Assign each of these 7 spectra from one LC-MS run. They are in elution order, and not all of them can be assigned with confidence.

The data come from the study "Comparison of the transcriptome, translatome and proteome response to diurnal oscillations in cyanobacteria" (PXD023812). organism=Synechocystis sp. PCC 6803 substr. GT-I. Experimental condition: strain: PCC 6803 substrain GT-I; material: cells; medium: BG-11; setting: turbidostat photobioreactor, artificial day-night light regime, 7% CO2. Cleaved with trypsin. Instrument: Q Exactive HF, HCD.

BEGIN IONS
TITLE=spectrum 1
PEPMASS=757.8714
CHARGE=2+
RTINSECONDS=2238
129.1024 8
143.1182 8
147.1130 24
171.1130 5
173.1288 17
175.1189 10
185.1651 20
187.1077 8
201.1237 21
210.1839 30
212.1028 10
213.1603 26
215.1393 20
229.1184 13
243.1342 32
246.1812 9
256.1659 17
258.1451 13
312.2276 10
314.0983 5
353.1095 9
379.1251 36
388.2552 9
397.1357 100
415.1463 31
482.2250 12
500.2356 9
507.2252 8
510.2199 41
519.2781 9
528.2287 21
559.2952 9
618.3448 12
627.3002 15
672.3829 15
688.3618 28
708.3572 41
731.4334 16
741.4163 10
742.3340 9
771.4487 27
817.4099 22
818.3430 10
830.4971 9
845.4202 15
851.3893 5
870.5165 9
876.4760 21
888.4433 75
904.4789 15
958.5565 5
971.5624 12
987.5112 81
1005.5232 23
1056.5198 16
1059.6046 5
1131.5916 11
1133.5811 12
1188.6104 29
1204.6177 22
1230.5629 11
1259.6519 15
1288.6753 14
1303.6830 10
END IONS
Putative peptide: DN[Ammonia-loss]TTIVAEGNEAAVK (confidence 70%)
Labelled peaks: 397.1357 [b4-H2O], 987.5112 [y10], 888.4433 [y9], 510.2199 [b5-H2O], 415.1463 [b4], 688.3618 [y7], 147.1130 [y1], 817.4099 [y8], 528.2287 [b5], 627.3002 [b6], 246.1812 [y2], 500.2356 [a5], 388.2552 [y4], 129.1024 [y1-H2O], 314.0983 [b3]

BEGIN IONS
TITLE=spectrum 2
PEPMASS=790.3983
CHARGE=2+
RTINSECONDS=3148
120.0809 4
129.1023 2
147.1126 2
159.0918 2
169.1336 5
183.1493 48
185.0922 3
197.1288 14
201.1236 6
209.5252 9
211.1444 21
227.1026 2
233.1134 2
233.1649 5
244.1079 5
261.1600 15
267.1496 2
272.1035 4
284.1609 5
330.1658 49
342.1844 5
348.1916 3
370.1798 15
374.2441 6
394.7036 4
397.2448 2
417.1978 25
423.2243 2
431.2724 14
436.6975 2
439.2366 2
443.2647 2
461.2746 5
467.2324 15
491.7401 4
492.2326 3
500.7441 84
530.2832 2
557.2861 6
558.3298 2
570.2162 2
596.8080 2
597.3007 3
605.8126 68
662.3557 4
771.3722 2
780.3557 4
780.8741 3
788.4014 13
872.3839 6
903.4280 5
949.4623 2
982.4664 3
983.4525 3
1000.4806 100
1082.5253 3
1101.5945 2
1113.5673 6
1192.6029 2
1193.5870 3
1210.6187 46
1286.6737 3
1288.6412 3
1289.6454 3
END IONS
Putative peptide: C[Pyro-carbamidomethyl]LIPLPDQNDGARK (confidence 75%)
Labelled peaks: 1000.4806 [y9], 500.7441 [y9^2], 605.8126 [y11^2], 183.1493 [int(IP-CO)], 1210.6187 [y11], 211.1444 [int(IP)], 467.2324 [b4], 370.1798 [b3], 431.2724 [y4], 788.4014 [y7], 1113.5673 [y10], 557.2861 [y10^2], 342.1844 [a3], 903.4280 [y8], 491.7401 [y9-H2O^2], 662.3557 [y12^2], 394.7036 [y7^2], 983.4525 [y9-NH3], 597.3007 [y11-NH3^2], 492.2326 [y9-NH3^2], 982.4664 [y9-H2O], 1193.5870 [y11-NH3], 570.2162 [int(PDQND)], 596.8080 [y11-H2O^2], 439.2366 [a4], 423.2243 [int(PLPD)], 129.1023 [y1-H2O], 147.1126 [y1], 1192.6029 [y11-H2O], 771.3722 [y7-NH3]

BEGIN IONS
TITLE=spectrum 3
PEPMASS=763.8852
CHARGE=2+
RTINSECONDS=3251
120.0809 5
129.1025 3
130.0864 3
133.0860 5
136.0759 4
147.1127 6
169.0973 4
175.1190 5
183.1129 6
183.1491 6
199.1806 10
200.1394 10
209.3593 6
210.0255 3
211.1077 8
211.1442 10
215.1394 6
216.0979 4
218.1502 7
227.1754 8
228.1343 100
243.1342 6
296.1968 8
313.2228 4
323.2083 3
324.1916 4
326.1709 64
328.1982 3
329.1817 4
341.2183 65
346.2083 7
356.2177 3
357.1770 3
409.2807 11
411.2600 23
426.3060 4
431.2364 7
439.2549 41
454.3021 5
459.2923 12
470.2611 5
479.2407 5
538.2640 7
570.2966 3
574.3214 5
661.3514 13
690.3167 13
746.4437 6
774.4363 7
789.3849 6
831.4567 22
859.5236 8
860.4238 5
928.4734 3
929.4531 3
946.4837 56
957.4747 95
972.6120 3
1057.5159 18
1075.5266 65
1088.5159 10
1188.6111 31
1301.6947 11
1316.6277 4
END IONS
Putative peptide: [Delta:H(2)C(2)]-IADLMPAVGSDQQR (confidence 90%)
Matched intensity: 44% | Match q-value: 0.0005 | From protein: Slr1855 protein (slr1855, P73606) | Order taken from the database: I1-A2, G9-D11
Labelled peaks: 228.1343 [int(AVG)], 957.4747 [y9], 326.1709 [b3], 439.2549 [b4], 411.2600 [a4], 690.3167 [y6], 1088.5159 [y10], 211.1442 [b2], 431.2364 [y3], 183.1491 [a2], 789.3849 [y7], 175.1190 [y1], 860.4238 [y8], 479.2407 [y9^2], 1316.6277 [y12], 570.2966 [b5]

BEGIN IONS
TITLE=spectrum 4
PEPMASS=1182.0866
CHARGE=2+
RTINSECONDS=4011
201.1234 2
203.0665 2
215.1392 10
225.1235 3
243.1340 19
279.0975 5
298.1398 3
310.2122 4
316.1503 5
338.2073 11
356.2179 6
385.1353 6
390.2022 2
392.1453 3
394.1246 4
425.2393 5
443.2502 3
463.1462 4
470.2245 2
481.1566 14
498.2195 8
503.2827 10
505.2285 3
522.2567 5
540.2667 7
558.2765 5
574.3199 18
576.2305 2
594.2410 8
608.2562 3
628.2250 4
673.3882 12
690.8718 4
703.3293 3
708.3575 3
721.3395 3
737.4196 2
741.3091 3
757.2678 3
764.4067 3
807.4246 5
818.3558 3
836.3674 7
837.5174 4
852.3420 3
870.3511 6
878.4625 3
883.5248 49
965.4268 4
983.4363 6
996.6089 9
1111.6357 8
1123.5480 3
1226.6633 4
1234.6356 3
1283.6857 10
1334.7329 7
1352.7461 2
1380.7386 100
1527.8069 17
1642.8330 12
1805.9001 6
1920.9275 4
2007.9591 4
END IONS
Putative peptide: ELLSDYDFPGDDIPIVAGS[Formyl]ALK (confidence 85%)
Matched intensity: 83% | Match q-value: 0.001 | From protein: Elongation factor Tu (tuf, P74227) | Order taken from the database: E1-L2, P14-I15, G18-K22
Labelled peaks: 1380.7386 [y14], 883.5248 [y9], 243.1340 [b2], 574.3199 [y6], 1527.8069 [y15], 481.1566 [int(SDYD)], 673.3882 [y7], 1642.8330 [y16], 338.2073 [b3-H2O], 215.1392 [a2], 1283.6857 [y13], 503.2827 [y5], 996.6089 [y10], 498.2195 [int(PGDDI)], 1111.6357 [y11], 540.2667 [b5-H2O], 836.3674 [b7], 385.1353 [int(PGDD)], 356.2179 [b3], 983.4363 [b8], 1805.9001 [y17], 425.2393 [b4-H2O], 316.1503 [int(LSD)], 558.2765 [b5], 279.0975 [int(DY)], 394.1246 [int(DYD)], 1920.9275 [y18], 310.2122 [int(PIV)], 2007.9591 [y19], 965.4268 [b8-H2O], 690.8718 [y14^2], 1226.6633 [y12], 818.3558 [b7-H2O], 703.3293 [b6-H2O], 764.4067 [y15^2], 443.2502 [b4], 298.1398 [int(LSD-H2O)], 721.3395 [b6], 225.1235 [b2-H2O], 201.1234 [int(LS)], 203.0665 [int(SD)]

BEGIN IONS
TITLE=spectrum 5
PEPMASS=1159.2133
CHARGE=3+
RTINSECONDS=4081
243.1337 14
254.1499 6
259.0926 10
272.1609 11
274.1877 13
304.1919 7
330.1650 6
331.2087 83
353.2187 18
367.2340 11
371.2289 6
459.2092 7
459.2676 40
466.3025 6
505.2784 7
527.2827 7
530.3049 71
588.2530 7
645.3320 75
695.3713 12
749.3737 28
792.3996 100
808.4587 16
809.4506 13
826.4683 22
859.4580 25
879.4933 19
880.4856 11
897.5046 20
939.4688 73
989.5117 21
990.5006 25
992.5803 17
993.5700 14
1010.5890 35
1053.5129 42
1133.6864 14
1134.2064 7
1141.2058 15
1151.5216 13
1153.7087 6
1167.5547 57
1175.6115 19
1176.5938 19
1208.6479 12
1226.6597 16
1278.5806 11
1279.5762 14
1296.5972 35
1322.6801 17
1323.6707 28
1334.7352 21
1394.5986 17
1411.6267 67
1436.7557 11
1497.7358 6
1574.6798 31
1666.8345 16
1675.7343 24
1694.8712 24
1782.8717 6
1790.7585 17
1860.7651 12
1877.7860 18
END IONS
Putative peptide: VGLTLN[Deamidated]NIAISEIEESDTYDENNFFDAQGVR at M+1 (confidence 55%); VGLTLNN[Deamidated]IAISEIEESDTYDENNFFDAQGVR at M+1 (confidence 35%)
From protein: Flotillin family inner membrane protein sll1021 (sll1021, P72929)
Labelled peaks, assuming the first: 792.3996 [y7], 331.2087 [y3], 645.3320 [y6], 939.4688 [y8], 530.3049 [y5], 1411.6267 [y12], 1167.5547 [y10], 1053.5129 [y9], 459.2676 [y4], 1296.5972 [y11], 1010.5890 [b10], 1574.6798 [y13], 1675.7343 [y14], 826.4683 [b8], 897.5046 [b9], 879.4933 [b9-H2O], 353.2187 [b4-H2O], 1877.7860 [y16], 992.5803 [b10-H2O], 1394.5986 [y12-NH3], 1790.7585 [y15], 1226.6597 [b12], 808.4587 [b8-H2O], 1279.5762 [y11-NH3], 243.1337 [int(EI)], 993.5700 [b10-NH3], 274.1877 [y2], 695.3713 [b7-H2O], 1860.7651 [y16-NH3], 1208.6479 [b12-H2O], 1278.5806 [y11-H2O], 880.4856 [b9-NH3], 272.1609 [int(GLT)], 259.0926 [int(EE)], 459.2092 [int(SEIE)], 330.1650 [int(TLN[Deamidated])], 466.3025 [b5-H2O], 254.1499 [int(GLT-H2O)], 1782.8717 [b17-NH3], 371.2289 [b4]

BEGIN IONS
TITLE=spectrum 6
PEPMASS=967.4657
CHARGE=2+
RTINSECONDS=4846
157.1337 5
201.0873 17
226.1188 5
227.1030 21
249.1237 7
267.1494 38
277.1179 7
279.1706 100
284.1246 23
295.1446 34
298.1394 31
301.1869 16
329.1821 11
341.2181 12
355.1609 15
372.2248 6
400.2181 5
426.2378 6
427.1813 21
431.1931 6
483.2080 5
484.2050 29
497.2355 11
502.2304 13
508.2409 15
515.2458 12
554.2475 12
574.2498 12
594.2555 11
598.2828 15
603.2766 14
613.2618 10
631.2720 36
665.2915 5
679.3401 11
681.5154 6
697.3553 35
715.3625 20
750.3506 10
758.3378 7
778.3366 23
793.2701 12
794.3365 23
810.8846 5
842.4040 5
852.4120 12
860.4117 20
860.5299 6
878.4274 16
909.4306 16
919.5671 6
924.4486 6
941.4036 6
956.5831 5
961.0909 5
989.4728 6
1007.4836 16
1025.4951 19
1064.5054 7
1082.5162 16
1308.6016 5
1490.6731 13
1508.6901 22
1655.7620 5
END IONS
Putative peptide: GTGIADTVYFGPEAEFFL (confidence 99%)
Matched intensity: 67% | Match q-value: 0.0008 | From protein: Glutamine synthetase (glnA, P77961) | Order taken from the database: G1-I4, T7-V8, P12-E13, A14-E15, F17-L18
Labelled peaks: 279.1706 [y2], 267.1494 [int(FF-CO)], 697.3553 [b8-H2O], 295.1446 [int(FF)], 298.1394 [int(PEA)], 284.1246 [int(GPE)], 1508.6901 [b15], 227.1030 [int(PE)], 427.1813 [int(PEAE)], 715.3625 [b8], 860.4117 [b9-H2O], 1025.4951 [b10], 201.0873 [int(EA)], 1007.4836 [b10-H2O], 301.1869 [a4], 878.4274 [b9], 1082.5162 [b11], 909.4306 [y8], 355.1609 [int(GPEA)], 598.2828 [b7-H2O], 1490.6731 [b15-H2O], 852.4120 [y7], 574.2498 [int(PEAEF)], 515.2458 [b6], 329.1821 [b4], 497.2355 [b6-H2O], 249.1237 [int(EF-CO)], 1064.5054 [b11-H2O], 277.1179 [int(EF)], 426.2378 [y3], 372.2248 [a5], 431.1931 [int(FGPE)], 1308.6016 [b13], 1655.7620 [b16], 400.2181 [b5]

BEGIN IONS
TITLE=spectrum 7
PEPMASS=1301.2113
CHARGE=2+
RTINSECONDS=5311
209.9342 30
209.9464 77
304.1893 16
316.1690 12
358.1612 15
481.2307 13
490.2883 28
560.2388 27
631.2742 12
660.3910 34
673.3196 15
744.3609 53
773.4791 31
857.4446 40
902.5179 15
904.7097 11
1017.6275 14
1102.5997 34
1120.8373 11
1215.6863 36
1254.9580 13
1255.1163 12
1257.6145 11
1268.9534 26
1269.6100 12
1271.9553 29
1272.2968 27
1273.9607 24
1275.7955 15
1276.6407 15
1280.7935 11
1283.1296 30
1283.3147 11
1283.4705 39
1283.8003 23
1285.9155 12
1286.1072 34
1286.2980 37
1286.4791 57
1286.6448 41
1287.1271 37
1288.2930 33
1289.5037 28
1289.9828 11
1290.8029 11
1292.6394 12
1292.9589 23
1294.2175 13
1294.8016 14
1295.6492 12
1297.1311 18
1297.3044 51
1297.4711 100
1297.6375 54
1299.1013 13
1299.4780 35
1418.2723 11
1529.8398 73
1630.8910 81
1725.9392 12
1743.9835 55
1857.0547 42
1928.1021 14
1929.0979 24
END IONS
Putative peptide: none found